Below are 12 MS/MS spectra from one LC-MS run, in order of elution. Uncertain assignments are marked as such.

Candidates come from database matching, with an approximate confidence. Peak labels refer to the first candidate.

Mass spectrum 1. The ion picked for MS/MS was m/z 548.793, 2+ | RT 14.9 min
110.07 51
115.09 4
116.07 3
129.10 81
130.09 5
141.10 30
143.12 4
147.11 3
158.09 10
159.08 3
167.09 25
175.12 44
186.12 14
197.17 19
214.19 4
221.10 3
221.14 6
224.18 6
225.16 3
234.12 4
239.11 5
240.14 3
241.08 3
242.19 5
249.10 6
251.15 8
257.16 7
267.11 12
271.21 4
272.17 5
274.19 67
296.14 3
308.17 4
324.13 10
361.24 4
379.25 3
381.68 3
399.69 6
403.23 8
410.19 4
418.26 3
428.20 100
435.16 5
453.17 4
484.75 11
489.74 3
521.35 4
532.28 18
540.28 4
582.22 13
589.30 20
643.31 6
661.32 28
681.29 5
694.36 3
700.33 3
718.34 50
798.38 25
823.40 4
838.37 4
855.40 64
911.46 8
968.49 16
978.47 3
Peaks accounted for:
175.12  y1+
274.19  y2+
403.23  y3+
589.30  y4+
718.34  y5+
855.40  y6+
428.20  y6++
968.49  y7+
484.75  y7++
242.19  b2+
379.25  b3+
694.36  b5+
823.40  b6+
158.09  y1-NH3+
257.16  y2-NH3+
700.33  y5-H2O+
838.37  y6-NH3+
224.18  b2-H2O+
225.16  b2-NH3+
361.24  b3-H2O+
214.19  a2+
540.28  prec-NH3++
239.11  internal HE-CO
249.10  internal HE-H2O
251.15  internal IH
267.11  internal HE
435.16  internal HEE[Carbamidomethyl]-H2O
453.17  internal HEE[Carbamidomethyl]
582.22  internal HEE[Carbamidomethyl]E
110.07  H immonium
Sequence: KIHEE[Carbamidomethyl]EVR
Confidence in the match: very low, 35%
Close rivals: KIHE[Carbamidomethyl]EEVR, very low, 35%
The fragments leave the site open.

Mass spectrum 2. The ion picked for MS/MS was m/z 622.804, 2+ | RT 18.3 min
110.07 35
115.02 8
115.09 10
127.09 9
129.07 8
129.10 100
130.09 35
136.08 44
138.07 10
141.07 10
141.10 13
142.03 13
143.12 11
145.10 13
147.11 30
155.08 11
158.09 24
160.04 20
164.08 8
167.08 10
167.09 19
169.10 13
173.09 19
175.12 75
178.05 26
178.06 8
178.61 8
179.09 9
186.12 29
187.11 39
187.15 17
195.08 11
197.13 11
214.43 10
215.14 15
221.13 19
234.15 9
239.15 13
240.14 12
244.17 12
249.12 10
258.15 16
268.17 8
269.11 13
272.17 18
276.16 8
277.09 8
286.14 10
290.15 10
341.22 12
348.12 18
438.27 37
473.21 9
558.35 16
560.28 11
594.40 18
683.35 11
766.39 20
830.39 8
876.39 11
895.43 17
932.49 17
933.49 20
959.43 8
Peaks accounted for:
147.11  y1+
276.16  y2+
683.35  y5+
830.39  y6+
959.43  y7+
173.09  b2+
129.10  y1-H2O+
130.09  y1-NH3+
258.15  y2-H2O+
766.39  y6-CH4SO+
895.43  y7-CH4SO+
155.08  b2-H2O+
268.17  b3-H2O+
145.10  a2+
110.07  H immonium
Sequence: ATLEM[Oxidation]VNH[Carbamidomethyl]EK
Confidence in the match: moderate, 70%

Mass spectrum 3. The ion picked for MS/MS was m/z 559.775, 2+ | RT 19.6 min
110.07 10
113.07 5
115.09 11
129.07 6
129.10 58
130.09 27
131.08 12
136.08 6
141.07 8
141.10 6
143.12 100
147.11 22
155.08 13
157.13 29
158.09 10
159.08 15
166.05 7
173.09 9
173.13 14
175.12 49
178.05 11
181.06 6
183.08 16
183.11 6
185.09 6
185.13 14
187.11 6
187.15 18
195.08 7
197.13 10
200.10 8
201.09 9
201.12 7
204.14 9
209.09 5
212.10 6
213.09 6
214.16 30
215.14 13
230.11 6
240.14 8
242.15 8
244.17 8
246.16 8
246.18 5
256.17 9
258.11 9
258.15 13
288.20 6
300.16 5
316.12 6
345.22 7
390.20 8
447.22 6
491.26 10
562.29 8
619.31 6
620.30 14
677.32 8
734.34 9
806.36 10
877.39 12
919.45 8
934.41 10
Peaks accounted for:
147.11  y1+
390.20  y3+
562.29  y5+
734.34  y6+
934.41  y8+
185.13  b2+
256.17  b3+
129.10  y1-H2O+
130.09  y1-NH3+
258.15  y2-H2O+
157.13  a2+
Sequence: LAAED[Carbamidomethyl]ATNEK
Confidence in the match: very low, 35%
Close rivals: LAAE[Carbamidomethyl]DATNEK, very low, 25%; [Carbamidomethyl]-LAAEDATNEK, very low, 15%
The fragments leave the site open.

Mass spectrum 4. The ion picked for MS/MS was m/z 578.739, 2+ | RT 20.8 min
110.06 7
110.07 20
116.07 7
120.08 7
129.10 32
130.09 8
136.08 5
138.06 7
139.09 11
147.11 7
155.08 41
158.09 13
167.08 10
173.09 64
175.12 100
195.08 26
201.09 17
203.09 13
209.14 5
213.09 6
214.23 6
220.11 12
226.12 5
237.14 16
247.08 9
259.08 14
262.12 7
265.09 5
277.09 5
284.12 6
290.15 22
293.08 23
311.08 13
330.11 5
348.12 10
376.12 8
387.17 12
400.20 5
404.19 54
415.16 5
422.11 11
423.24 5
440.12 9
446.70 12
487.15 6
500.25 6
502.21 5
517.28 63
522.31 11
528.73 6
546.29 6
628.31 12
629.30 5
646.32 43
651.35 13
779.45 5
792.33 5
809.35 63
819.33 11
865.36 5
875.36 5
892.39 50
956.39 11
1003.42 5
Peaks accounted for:
175.12  y1+
290.15  y2+
404.19  y3+
517.28  y4+
646.32  y5+
809.35  y6+
956.39  y7+
201.09  b2+
348.12  b3+
158.09  y1-NH3+
387.17  y3-NH3+
500.25  y4-NH3+
628.31  y5-H2O+
629.30  y5-NH3+
792.33  y6-NH3+
892.39  y7-CH4SO+
284.12  b3-CH4SO+
330.11  b3-H2O+
173.09  a2+
259.08  internal EM[Oxidation]-H2O
265.09  internal M[Dioxidation]E-CO
277.09  internal EM[Oxidation]
293.08  internal M[Dioxidation]E
311.08  internal M[Oxidation]M[Dioxidation]
422.11  internal EM[Oxidation]M[Dioxidation]-H2O
440.12  internal EM[Oxidation]M[Dioxidation]
Sequence: AEM[Oxidation]M[Dioxidation]ELNDR
Confidence in the match: high, 90%
Modified residues: oxidation on M3 and dioxidation on M4 | Calculated monoisotopic mass: 1155.4536 Da | Intensity explained: 63% | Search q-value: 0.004

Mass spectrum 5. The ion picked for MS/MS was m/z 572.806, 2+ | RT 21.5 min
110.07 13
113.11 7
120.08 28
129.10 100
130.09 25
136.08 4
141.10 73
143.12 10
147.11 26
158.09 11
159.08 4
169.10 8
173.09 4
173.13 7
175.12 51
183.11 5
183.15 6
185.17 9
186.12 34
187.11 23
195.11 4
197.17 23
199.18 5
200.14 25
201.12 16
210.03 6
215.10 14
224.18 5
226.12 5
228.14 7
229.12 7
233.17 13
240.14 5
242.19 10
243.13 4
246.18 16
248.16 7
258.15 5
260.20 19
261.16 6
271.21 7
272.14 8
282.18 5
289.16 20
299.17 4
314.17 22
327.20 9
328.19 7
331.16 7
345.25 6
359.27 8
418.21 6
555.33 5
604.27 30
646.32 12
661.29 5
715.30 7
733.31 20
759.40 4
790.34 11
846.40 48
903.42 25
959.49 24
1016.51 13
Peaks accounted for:
175.12  y1+
289.16  y2+
418.21  y3+
604.27  y5+
733.31  y6+
846.40  y7+
959.49  y8+
186.12  b1+
158.09  y1-NH3+
272.14  y2-NH3+
715.30  y6-H2O+
282.18  b2-NH3+
271.21  a2+
Sequence: [Carbamidomethyl]-KLLEGEENR
Confidence in the match: moderate, 65%

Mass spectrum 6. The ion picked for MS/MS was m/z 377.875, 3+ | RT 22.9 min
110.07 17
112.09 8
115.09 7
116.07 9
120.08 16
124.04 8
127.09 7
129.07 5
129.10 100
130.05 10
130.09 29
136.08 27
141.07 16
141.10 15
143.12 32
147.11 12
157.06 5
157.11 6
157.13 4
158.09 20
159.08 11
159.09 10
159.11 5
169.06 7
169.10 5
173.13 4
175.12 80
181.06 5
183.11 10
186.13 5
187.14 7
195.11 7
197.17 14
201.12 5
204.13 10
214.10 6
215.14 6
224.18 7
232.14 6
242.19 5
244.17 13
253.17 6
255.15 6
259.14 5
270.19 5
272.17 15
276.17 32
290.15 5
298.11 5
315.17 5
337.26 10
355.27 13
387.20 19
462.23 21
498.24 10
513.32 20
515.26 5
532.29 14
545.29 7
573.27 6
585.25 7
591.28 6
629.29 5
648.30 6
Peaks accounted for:
175.12  y1+
276.17  y2+
462.23  y3+
591.28  y4+
648.30  y5+
242.19  b2+
355.27  b3+
157.11  y1-H2O+
158.09  y1-NH3+
259.14  y2-NH3+
573.27  y4-H2O+
224.18  b2-H2O+
337.26  b3-H2O+
112.09  R-NH3 immonium
Sequence: KLLEGEE[Carbamidomethyl]TR
Confidence in the match: low, 55%
Close rivals: KLLEGE[Carbamidomethyl]ETR, very low, 20%
The fragments leave the site open.

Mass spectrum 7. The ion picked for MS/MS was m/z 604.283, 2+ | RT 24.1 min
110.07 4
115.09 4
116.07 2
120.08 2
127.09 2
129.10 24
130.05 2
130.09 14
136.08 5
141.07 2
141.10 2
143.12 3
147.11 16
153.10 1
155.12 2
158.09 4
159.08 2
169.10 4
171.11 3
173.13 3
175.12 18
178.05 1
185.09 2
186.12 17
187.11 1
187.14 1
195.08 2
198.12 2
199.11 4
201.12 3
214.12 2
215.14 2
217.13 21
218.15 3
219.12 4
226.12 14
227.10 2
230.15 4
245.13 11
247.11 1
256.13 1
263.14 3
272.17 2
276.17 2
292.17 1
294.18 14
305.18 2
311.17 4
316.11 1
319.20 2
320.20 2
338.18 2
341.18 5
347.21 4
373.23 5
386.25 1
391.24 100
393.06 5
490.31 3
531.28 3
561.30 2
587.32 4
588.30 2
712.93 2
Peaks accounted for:
147.11  y1+
218.15  y2+
305.18  y3+
531.28  y5+
159.08  b1+
256.13  b2+
129.10  y1-H2O+
130.09  y1-NH3+
201.12  y2-NH3+
136.08  Y immonium
Sequence: [Carbamidomethyl]-TPEEYPESAK
Confidence in the match: very low, 35%

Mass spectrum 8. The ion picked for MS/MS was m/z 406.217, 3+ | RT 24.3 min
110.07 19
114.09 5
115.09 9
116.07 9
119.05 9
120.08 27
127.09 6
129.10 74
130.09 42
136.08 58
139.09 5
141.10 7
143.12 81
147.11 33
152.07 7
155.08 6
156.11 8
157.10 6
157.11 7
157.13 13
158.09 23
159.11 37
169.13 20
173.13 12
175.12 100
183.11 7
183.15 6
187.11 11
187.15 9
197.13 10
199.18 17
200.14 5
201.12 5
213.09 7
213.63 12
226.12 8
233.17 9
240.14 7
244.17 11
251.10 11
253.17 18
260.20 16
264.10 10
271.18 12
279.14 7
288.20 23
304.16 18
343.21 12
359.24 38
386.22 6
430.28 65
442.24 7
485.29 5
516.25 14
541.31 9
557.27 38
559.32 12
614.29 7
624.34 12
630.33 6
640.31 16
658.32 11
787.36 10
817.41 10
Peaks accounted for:
175.12  y1+
288.20  y2+
359.24  y3+
430.28  y4+
559.32  y5+
442.24  b3+
557.27  b4+
279.14  b4++
658.32  b5+
787.36  b6+
157.11  y1-H2O+
158.09  y1-NH3+
271.18  y2-NH3+
541.31  y5-H2O+
253.17  b2-NH3+
127.09  b2-NH3++
640.31  b5-H2O+
630.33  a5+
Sequence: LRD[Carbamidomethyl]DTEAAIR
Confidence in the match: low, 55%
Close rivals: [Carbamidomethyl]-LRDDTEAAIR, very low, 10%; LRDD[Carbamidomethyl]TEAAIR, very low, 5%
The fragments leave the site open.

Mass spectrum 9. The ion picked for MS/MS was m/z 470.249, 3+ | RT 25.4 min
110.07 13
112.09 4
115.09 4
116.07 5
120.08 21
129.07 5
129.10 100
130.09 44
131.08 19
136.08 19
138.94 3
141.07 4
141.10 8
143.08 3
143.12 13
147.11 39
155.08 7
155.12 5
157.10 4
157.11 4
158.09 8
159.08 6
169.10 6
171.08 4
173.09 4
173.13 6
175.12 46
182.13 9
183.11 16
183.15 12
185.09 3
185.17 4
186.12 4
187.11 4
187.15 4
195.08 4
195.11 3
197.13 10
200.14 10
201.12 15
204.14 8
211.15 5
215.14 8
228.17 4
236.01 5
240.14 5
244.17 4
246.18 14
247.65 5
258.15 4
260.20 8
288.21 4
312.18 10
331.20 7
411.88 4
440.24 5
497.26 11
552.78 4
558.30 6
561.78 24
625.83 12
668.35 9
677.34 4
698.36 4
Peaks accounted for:
175.12  y1+
247.65  y3++
497.26  y7++
561.78  y8++
625.83  y9++
159.08  b2+
157.11  y1-H2O+
158.09  y1-NH3+
677.34  y5-NH3+
552.78  y8-H2O++
141.07  b2-H2O+
131.08  a2+
112.09  R-NH3 immonium
136.08  Y immonium
Sequence: SAKEE[Carbamidomethyl]IAEYRR
Confidence in the match: moderate, 65%

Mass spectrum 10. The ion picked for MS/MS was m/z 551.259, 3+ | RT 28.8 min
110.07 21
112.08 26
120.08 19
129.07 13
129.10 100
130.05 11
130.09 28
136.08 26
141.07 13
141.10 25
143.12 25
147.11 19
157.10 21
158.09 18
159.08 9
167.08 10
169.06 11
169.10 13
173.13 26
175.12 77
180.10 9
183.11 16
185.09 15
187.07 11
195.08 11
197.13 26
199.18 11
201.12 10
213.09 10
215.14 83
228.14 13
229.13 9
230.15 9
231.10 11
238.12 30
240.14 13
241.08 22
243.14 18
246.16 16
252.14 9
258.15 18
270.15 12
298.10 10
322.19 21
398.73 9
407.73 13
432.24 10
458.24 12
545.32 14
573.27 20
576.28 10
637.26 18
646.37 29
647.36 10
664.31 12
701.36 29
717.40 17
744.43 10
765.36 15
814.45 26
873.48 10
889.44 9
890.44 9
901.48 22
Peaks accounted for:
175.12  y1+
246.16  y2+
637.26  y5+
765.36  y6+
576.28  y10++
243.14  b2+
158.09  y1-NH3+
229.13  y2-NH3+
458.24  y4-CH4SO+
573.27  y5-CH4SO+
701.36  y6-CH4SO+
901.48  y8-CH4SO+
215.14  a2+
Sequence: LEEEGQ[Deamidated]SLKDEM[Oxidation]AR
Confidence in the match: moderate, 75%

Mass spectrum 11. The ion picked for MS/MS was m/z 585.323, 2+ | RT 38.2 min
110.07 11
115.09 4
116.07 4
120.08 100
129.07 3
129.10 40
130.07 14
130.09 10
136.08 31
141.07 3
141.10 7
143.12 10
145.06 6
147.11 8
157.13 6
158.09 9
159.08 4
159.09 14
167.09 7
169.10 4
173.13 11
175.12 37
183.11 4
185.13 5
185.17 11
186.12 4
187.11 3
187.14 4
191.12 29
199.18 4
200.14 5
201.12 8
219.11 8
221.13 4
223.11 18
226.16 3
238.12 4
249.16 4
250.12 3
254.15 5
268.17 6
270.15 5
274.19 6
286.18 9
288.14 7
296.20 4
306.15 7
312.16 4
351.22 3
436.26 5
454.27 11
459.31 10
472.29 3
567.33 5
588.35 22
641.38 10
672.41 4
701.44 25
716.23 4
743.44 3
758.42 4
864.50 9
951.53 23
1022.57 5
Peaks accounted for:
175.12  y1+
274.19  y2+
459.31  y3+
588.35  y4+
701.44  y5+
351.22  y5++
864.50  y6+
951.53  y7+
1022.57  y8+
219.11  b2+
306.15  b3+
158.09  y1-NH3+
288.14  b3-H2O+
191.12  a2+
141.07  internal AS-H2O
159.08  internal AS
120.08  F immonium
136.08  Y immonium
Sequence: FASYIEK[Carbamidomethyl]VR
Confidence in the match: moderate, 65%
Close rivals: FASYIE[Carbamidomethyl]KVR, very low, 10%
The fragments leave the site open.

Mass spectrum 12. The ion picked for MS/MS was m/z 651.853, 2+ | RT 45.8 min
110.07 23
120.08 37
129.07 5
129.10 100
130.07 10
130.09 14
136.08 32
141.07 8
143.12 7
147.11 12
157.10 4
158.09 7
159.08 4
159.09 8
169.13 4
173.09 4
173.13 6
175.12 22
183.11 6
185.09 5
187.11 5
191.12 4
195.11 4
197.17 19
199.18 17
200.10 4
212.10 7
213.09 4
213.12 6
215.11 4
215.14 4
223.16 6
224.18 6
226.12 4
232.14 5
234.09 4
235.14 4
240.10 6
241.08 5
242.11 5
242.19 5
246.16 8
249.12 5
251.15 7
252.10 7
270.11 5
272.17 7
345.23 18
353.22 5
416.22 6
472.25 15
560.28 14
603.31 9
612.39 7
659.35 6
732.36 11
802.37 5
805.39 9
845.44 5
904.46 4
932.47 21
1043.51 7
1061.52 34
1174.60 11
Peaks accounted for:
175.12  y1+
603.31  y4+
732.36  y5+
845.44  y6+
932.47  y7+
1061.52  y8+
1174.60  y9+
242.19  b2+
158.09  y1-NH3+
1043.51  y8-H2O+
224.18  b2-H2O+
353.22  b3-H2O+
Sequence: KIESLEE[Carbamidomethyl]EIR
Confidence in the match: very low, 20%
Close rivals: KIESLEEE[Carbamidomethyl]IR, very low, 20%
The fragments leave the site open.

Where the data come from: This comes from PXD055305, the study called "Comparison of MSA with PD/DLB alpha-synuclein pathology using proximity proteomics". The sample was taken from Homo sapiens. Sample conditions: material: post-mortem brain sections (striatum and midbrain, pooled); extract: streptavidin bead capture of BAR-biotinylated proteins. The proteins underwent trypsin digestion. The instrument in this experiment was Orbitrap Fusion; ions were fragmented by HCD.